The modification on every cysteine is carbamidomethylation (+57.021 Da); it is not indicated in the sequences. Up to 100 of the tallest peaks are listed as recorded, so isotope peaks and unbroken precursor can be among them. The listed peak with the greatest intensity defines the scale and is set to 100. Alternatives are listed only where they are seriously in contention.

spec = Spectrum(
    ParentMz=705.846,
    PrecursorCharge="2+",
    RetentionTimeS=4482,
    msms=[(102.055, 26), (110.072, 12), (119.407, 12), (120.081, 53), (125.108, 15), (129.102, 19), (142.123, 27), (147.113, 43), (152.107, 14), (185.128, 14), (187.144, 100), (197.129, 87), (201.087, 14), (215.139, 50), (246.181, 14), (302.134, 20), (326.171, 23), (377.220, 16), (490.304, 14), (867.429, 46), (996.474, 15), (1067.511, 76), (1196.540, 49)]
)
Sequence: LTEAEFDDLMVK
Match confidence: confident
Modified residues: none
Formula: C62H99N13O22S
Monoisotopic mass: 1409.6748 Da
Share of listed intensity explained: 88%
Bond coverage: 8 of 11
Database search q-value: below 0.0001
Identified fragments: imm. E at 102.055, imm. F at 120.081, y1-H2O at 129.102, y1 at 147.113, a2 at 187.144, b2-H2O at 197.129, internal-EA at 201.087, b2 at 215.139, y2 at 246.181, internal-TEA at 302.134, b3-H2O at 326.171, y3 at 377.220, y4 at 490.304, y7 at 867.429, y8 at 996.474, y9 at 1067.511, y10 at 1196.540

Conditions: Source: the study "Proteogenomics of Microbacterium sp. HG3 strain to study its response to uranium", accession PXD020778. The sample under study is from Microbacterium sp. Conditions of this sample: strain: HG3. The sample was digested using trypsin. Data acquired on Q Exactive HF.